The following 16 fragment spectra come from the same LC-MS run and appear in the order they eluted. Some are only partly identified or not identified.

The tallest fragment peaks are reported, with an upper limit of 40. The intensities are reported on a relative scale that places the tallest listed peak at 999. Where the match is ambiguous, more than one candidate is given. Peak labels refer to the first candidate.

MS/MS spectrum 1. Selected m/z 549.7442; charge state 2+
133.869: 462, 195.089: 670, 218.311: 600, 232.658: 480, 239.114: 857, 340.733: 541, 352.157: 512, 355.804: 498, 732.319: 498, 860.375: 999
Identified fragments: 732.319 is y6, 860.375 is y8, 239.114 is b2
ID: THGAPEDSER
Match probability: 60%
Competing matches: anything else, probability 40%

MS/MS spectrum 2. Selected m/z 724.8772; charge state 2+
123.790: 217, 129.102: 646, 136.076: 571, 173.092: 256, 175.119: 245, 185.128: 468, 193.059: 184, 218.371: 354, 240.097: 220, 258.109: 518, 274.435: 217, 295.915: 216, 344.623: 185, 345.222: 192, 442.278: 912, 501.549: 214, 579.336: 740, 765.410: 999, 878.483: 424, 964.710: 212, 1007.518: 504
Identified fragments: 175.119 is y1, 345.222 is y3, 442.278 is y4, 579.336 is y5, 765.410 is y7, 878.483 is y8, 1007.518 is y9, 185.128 is b2, 240.097 is internal EQ-18, 258.109 is internal EQ
ID: IAEQEIGEHPLGR
Match probability: 99%

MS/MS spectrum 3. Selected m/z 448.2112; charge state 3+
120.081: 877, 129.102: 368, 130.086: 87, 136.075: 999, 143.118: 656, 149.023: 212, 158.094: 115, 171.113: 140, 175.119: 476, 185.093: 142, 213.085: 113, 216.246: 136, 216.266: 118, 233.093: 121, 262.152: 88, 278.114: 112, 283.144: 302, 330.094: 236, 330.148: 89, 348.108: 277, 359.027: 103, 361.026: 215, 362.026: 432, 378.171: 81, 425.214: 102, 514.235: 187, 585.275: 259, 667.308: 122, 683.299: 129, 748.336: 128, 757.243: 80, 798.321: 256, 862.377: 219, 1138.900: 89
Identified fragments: 175.119 is y1, 514.235 is y4, 585.275 is y5, 748.336 is y6, 862.377 is y7, 171.113 is b2, 158.094 is y1-17, 143.118 is a2, 278.114 is internal YN, 120.081 is imm. F, 136.075 is imm. Y
ID: AVFYNYASHDR
Match probability: 99%

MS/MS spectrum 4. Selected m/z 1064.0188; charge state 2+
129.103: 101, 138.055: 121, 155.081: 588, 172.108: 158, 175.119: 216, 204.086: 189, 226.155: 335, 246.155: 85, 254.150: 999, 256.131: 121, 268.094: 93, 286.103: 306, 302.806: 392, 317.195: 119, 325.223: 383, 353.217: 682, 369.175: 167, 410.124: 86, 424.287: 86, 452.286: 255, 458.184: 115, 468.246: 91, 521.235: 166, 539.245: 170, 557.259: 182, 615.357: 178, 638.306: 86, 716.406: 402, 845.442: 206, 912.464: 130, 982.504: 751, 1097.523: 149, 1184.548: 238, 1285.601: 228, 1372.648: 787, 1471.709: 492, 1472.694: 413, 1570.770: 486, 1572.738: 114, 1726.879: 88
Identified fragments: 175.119 is y1, 246.155 is y2, 317.195 is y3, 615.357 is y7, 716.406 is y8, 845.442 is y9, 982.504 is y10, 1097.523 is y11, 1184.548 is y12, 1285.601 is y13, 1372.648 is y14, 1471.709 is y15, 1570.770 is y16, 1726.879 is y18, 912.464 is y19^2+, 458.184 is b5, 557.259 is b6, 286.103 is b3-18, 539.245 is b6-18, 638.306 is b7-18, 155.081 is internal PG, 254.150 is internal PGV, 256.131 is internal TPG, 353.217 is internal PGVV, 452.286 is internal PGVVV
ID: DSTPGVVVSTSDHETGGLAAAR
Match probability: 99%

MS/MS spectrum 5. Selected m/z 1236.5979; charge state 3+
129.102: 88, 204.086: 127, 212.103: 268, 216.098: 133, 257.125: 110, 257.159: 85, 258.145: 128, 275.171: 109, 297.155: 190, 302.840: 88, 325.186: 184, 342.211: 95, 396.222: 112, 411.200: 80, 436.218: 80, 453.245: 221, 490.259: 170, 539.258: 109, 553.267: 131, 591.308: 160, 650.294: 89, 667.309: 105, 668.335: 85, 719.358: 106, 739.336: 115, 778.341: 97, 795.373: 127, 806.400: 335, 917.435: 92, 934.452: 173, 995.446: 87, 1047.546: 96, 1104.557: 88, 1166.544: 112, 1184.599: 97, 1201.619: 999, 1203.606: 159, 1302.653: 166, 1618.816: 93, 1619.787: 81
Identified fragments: 275.171 is y2, 490.259 is y4, 591.308 is y5, 719.358 is y6, 806.400 is y7, 934.452 is y8, 1047.546 is y9, 1104.557 is y10, 1201.619 is y11, 1302.653 is y12, 1618.816 is y15, 917.435 is y17^2+, 257.125 is b3, 553.267 is b6, 667.309 is b7, 795.373 is b8, 995.446 is b10, 129.102 is y1-18, 257.159 is y2-18, 258.145 is y2-17, 1184.599 is y11-17, 650.294 is b7-17, 778.341 is b8-17, 212.103 is internal NP, 216.098 is internal QS, 297.155 is internal PAQ, 325.186 is internal PNL, 396.222 is internal PGLQ, 453.245 is internal PNLQ, 539.258 is internal PAQNQ, 668.335 is internal PNLQSQ
ID: AANPAQNQAEGLAGEPNLQSQSQTTPGLQSQTSQQK
Match probability: 90%

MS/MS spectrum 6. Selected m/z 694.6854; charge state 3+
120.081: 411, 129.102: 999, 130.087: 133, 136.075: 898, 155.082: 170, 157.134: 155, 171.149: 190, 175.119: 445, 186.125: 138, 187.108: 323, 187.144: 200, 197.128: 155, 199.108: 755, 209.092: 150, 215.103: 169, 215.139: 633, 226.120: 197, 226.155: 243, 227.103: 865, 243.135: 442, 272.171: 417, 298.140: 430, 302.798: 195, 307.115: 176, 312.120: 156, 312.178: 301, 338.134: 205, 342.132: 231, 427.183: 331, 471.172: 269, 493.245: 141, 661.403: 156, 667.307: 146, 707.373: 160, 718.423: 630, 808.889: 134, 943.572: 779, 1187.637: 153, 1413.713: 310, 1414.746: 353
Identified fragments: 175.119 is y1, 661.403 is y5, 718.423 is y6, 943.572 is y8, 1187.637 is y10, 707.373 is y12^2+, 243.135 is b2, 215.139 is a2, 298.140 is internal PEA, 342.132 is internal PED, 427.183 is internal EPEA, 471.172 is internal EPED, 136.075 is imm. Y
ID: IEPEAEPEDEPKGPILYR
Match probability: 90%

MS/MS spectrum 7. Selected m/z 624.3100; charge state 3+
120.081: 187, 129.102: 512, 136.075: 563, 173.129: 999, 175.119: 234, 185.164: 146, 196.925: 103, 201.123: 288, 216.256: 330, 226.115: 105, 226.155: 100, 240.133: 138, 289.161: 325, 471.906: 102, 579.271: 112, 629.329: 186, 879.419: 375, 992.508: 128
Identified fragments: 175.119 is y1, 289.161 is y2, 629.329 is y5, 201.123 is b2, 879.419 is b8, 992.508 is b9, 173.129 is a2, 226.155 is internal PK, 136.075 is imm. Y
ID: TVEGVETYISYPKDNR
Match probability: 90%

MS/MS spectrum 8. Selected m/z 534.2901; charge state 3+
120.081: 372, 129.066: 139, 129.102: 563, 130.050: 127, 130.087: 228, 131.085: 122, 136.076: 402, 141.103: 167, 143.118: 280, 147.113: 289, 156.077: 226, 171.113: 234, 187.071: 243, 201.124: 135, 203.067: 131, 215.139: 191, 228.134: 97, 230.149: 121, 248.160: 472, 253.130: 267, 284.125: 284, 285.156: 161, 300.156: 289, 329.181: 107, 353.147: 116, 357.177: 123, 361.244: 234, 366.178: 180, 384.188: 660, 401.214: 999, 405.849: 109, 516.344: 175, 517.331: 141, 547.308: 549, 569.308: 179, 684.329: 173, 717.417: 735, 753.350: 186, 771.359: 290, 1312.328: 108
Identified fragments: 147.113 is y1, 248.160 is y2, 361.244 is y3, 547.308 is y5, 717.417 is y7, 401.214 is b4, 569.308 is b6, 285.156 is b6^2+, 684.329 is b7, 771.359 is b8, 129.102 is y1-18, 130.087 is y1-17, 230.149 is y2-18, 384.188 is b4-17, 753.350 is b8-18, 143.118 is internal LG-28, 171.113 is internal LG, 187.071 is internal AD, 201.124 is internal SL, 203.067 is internal DS, 215.139 is internal LT, 228.134 is internal GLG, 284.125 is internal PAD, 300.156 is internal LGE, 357.177 is internal GLGE
ID: KASNPADSLGLGELTK
Match probability: 99%

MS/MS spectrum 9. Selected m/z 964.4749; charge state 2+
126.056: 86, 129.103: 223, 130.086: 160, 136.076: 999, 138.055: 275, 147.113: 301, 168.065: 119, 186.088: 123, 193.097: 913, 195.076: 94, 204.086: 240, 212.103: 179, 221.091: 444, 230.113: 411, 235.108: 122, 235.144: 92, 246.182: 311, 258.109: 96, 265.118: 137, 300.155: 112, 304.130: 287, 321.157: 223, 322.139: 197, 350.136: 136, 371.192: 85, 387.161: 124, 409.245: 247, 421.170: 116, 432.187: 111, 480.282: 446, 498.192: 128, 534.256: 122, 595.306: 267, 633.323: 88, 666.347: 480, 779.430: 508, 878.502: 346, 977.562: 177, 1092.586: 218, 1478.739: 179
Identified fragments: 147.113 is y1, 246.182 is y2, 409.245 is y3, 480.282 is y4, 595.306 is y5, 666.347 is y6, 779.430 is y7, 878.502 is y8, 977.562 is y9, 1092.586 is y10, 1478.739 is y15, 221.091 is b2, 322.139 is b3, 129.103 is y1-18, 130.086 is y1-17, 304.130 is b3-18, 432.187 is b4-18, 193.097 is a2, 186.088 is internal QG, 212.103 is internal TQ-18, 230.113 is internal TQ, 235.108 is internal AY, 258.109 is internal ADA, 265.118 is internal YT, 300.155 is internal LAD, 350.136 is internal DAY, 371.192 is internal LADA, 421.170 is internal ADAY, 136.076 is imm. Y
ID: GYTQGGSNADVVLADAYVK
Match probability: 99%

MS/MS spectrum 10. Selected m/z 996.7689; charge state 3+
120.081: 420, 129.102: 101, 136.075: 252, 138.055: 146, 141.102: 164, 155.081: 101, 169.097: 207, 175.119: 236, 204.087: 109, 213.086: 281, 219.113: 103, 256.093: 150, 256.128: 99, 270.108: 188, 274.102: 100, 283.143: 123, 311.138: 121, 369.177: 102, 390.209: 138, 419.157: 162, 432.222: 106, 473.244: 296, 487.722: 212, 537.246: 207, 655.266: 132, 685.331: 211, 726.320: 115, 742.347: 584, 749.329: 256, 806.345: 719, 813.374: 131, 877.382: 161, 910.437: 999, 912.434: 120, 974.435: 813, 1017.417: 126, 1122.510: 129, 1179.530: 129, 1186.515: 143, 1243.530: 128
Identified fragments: 175.119 is y1, 390.209 is y3, 537.246 is y4, 749.329 is y6, 806.345 is y7, 877.382 is y8, 974.435 is y9, 487.722 is y9^2+, 1186.515 is y11, 1243.530 is y12, 473.244 is y4-64, 742.347 is y7-64, 910.437 is y9-64, 1122.510 is y11-64, 1179.530 is y12-64, 369.177 is b4-18, 141.102 is internal PA-28, 155.081 is internal GP, 169.097 is internal PA, 213.086 is internal PD, 219.113 is internal FA, 256.093 is internal DGT-18, 256.128 is internal PAS, 270.108 is internal GPD, 274.102 is internal DGT, 283.143 is internal YF-28, 311.138 is internal YF, 120.081 is imm. F, 136.075 is imm. Y
ID: IDGTYFAETPASGFGGSSGPDPAGPDM(+15.99)SQR
Match probability: 90%

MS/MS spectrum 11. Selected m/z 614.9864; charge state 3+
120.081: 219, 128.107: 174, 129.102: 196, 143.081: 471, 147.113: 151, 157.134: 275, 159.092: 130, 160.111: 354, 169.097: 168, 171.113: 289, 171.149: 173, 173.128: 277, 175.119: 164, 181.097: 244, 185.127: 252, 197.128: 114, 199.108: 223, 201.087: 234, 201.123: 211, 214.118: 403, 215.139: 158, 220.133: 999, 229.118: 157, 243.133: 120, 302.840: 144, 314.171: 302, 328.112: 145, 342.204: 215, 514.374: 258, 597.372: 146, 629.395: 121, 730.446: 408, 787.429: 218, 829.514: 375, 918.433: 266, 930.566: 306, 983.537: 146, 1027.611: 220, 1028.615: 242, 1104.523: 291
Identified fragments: 147.113 is y1, 918.433 is y9, 1104.523 is y10, 143.081 is b2, 214.118 is b3, 129.102 is y1-18, 159.092 is imm. W
ID: AAALAELVWSGNRDANGK
Match probability: 90%
Likely co-fragmented peptide: VTPTVTDIIIR, 2+, precursor 614.37. Ions: 175.119 is y1, 201.123 is b2, 514.374 is y4, 629.395 is y5, 730.446 is y6, 829.514 is y7, 930.566 is y8, 1027.611 is y9

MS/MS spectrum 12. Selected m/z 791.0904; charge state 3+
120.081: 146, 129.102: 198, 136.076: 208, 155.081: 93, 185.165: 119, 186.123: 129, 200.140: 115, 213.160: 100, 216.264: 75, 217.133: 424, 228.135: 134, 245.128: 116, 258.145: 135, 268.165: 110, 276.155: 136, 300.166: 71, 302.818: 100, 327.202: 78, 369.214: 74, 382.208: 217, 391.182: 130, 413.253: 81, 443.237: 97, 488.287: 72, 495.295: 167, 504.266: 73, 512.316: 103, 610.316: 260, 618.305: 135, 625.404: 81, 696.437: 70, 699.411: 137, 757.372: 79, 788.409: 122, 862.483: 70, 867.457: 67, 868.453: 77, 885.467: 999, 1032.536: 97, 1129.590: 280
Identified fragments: 276.155 is y2, 391.182 is y3, 504.266 is y4, 618.305 is y5, 788.409 is y7, 885.467 is y8, 443.237 is y8^2+, 1032.536 is y9, 1129.590 is y10, 186.123 is b2, 300.166 is b3, 413.253 is b4, 512.316 is b5, 625.404 is b6, 696.437 is b7, 129.102 is y1-18, 258.145 is y2-18, 867.457 is y8-18, 495.295 is b5-17, 155.081 is internal PG, 185.165 is internal IV-28, 200.140 is internal NI-28, 213.160 is internal IV, 217.133 is internal PF-28, 228.135 is internal NI, 245.128 is internal PF, 268.165 is internal PGL, 327.202 is internal NIV, 382.208 is internal PGLN, 610.316 is internal PGLNID, 120.081 is imm. F
ID: GKNIVIATGSEATPFPGLNIDEK
Match probability: 99%

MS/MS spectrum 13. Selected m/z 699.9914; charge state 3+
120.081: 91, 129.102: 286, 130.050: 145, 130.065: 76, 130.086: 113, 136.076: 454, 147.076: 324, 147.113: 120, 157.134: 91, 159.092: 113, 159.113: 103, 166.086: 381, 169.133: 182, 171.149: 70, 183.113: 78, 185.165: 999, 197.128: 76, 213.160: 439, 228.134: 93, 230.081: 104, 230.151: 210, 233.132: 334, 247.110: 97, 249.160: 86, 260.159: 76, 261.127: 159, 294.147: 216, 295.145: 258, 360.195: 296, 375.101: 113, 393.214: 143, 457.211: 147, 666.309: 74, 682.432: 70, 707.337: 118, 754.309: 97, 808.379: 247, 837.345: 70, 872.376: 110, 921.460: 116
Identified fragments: 147.113 is y1, 294.147 is y2, 457.211 is y3, 872.376 is y7, 213.160 is b2, 360.195 is b3, 129.102 is y1-18, 130.086 is y1-17, 230.151 is y2-64, 393.214 is y3-64, 707.337 is y6-64, 754.309 is y6-17, 808.379 is y7-64, 921.460 is y8-64, 185.165 is a2, 233.132 is internal M(+15.99)L-28, 247.110 is internal VM(+15.99), 261.127 is internal M(+15.99)L, 136.076 is imm. Y, 159.092 is imm. W
ID: LVM(+15.99)LSDWDHLTGQEYM(+15.99)K
Match probability: 90%

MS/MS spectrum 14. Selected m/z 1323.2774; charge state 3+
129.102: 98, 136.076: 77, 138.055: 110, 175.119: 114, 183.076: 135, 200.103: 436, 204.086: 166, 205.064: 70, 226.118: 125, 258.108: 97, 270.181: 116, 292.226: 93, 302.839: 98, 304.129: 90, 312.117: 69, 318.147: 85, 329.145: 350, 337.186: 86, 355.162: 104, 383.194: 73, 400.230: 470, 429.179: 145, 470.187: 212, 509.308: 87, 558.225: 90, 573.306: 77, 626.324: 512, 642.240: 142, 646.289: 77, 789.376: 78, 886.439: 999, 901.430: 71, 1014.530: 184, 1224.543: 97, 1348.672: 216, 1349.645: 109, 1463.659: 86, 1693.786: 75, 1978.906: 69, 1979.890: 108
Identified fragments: 175.119 is y1, 400.230 is y4, 626.324 is y6, 789.376 is y7, 886.439 is y8, 1348.672 is y12, 1693.786 is y15, 1978.906 is y18, 1224.543 is y22^2+, 200.103 is b2, 329.145 is b3, 646.289 is b6, 901.430 is b9, 1014.530 is b10, 183.076 is b2-17, 312.117 is b3-17, 205.064 is internal GM(+15.99), 226.118 is internal PQ, 258.108 is internal QE, 270.181 is internal GVI, 318.147 is internal LGM(+15.99), 355.162 is internal PQE, 470.187 is internal DPQE, 642.240 is internal PQEDGD, 136.076 is imm. Y
ID: AQELGM(+15.99)VGVILYDDPQEDGDITEDNGYKPYPEGPAR
Match probability: 90%

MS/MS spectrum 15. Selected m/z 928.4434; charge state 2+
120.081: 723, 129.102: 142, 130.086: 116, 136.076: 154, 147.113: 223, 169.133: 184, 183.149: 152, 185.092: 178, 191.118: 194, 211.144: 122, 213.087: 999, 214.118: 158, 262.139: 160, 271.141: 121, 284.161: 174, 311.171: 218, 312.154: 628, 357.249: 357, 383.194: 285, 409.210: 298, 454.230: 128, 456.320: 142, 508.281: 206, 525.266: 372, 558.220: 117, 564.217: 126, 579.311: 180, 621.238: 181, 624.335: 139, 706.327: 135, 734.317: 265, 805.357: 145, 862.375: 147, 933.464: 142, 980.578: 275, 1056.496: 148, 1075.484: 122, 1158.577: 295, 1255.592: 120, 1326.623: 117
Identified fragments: 147.113 is y1, 262.139 is y2, 409.210 is y3, 508.281 is y4, 579.311 is y5, 1056.496 is y9, 1255.592 is y11, 1326.623 is y12, 129.102 is y1-18, 130.086 is y1-17, 191.118 is a2, 271.141 is internal AAQ, 312.154 is internal PDV, 383.194 is internal PDVA, 454.230 is internal PDVAA, 120.081 is imm. F, 136.076 is imm. Y
ID: AFPDVAAQAENYAVFDK
Match probability: 99%

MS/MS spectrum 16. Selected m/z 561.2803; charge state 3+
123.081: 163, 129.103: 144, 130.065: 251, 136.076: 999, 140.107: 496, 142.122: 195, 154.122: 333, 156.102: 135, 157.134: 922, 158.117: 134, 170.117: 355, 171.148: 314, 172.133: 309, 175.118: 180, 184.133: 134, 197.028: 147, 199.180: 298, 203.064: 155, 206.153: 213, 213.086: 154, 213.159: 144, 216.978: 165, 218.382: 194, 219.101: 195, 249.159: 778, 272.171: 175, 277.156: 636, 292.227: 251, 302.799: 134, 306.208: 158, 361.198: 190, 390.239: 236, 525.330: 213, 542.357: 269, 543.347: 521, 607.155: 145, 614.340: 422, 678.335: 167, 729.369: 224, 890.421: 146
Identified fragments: 175.118 is y1, 361.198 is y2, 678.335 is y5, 890.421 is y7, 277.156 is b2, 390.239 is b3, 614.340 is y5-64, 729.369 is y6-64, 249.159 is a2, 136.076 is imm. Y
ID: YLLISDSPDGM(+15.99)IWR
Match probability: 90%

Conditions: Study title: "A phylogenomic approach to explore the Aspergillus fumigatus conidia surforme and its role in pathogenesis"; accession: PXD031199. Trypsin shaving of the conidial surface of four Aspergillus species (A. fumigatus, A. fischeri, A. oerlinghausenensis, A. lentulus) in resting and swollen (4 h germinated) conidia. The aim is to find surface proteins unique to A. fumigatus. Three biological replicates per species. Experimental condition: material: conidial surface peptides (trypsin shaving); medium: potato dextrose agar. Digestion was done with trypsin. The instrument used was Q Exactive HF.